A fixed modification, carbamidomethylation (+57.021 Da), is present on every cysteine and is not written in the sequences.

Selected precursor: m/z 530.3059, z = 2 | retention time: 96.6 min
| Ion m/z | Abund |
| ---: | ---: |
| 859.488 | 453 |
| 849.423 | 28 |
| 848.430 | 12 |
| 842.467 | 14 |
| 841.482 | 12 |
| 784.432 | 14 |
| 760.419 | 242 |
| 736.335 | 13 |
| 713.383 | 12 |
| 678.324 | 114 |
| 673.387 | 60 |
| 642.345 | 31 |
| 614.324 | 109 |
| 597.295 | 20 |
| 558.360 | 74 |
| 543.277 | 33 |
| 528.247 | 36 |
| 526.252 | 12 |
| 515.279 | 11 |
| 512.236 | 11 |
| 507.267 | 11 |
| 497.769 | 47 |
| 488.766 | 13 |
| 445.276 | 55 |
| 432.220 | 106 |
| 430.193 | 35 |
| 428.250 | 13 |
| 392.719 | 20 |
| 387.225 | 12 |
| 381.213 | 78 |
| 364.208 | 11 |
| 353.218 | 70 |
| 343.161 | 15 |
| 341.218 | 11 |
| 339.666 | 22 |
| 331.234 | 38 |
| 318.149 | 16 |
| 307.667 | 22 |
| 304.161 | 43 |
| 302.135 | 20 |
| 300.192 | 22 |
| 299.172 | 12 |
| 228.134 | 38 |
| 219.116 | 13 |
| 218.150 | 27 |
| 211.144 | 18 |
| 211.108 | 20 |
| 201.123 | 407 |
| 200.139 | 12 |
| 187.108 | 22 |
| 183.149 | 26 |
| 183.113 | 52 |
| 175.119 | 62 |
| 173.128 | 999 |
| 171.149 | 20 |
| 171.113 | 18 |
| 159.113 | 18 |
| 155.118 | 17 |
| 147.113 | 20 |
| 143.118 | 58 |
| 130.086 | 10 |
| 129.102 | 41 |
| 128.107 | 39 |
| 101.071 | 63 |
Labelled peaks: 147.11 is y1 +K; 218.15 is y2 +A; 331.23 is y3 +L; 445.28 is y4 +N; 558.36 is y5 +I; 673.39 is y6 +D; 760.42 is y7 +S; 859.49 is y8 +V; 201.12 is b2 +TV; 300.19 is b3 +V; 387.23 is b4 +S; 842.47 is b8; 129.10 is y1-H2O; 130.09 is y1-NH3; 200.14 is y2-H2O; 428.25 is y4-NH3; 841.48 is y8-H2O; 183.11 is b2-H2O; 173.13 is a2; 159.11 is int(VS-CO); 187.11 is int(VS); 228.13 is int(IN); 299.17 is int(NLA); 302.14 is int(VSD); 341.22 is int(INL); 343.16 is int(DIN); 430.19 is int(SDIN)
Shortlist:
  TVVSDINLAK [0.99]
PTMs: none | Elemental formula: C46H82N12O16 | Calculated mass: 1058.5972 Da | Precursor error: +0.1 ppm | Residues whose order the peaks leave open: T1-V2

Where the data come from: The sample is from Homo sapiens. The sample: method: Q Exactive, LC-MS/MS. Precursors were fragmented using HCD.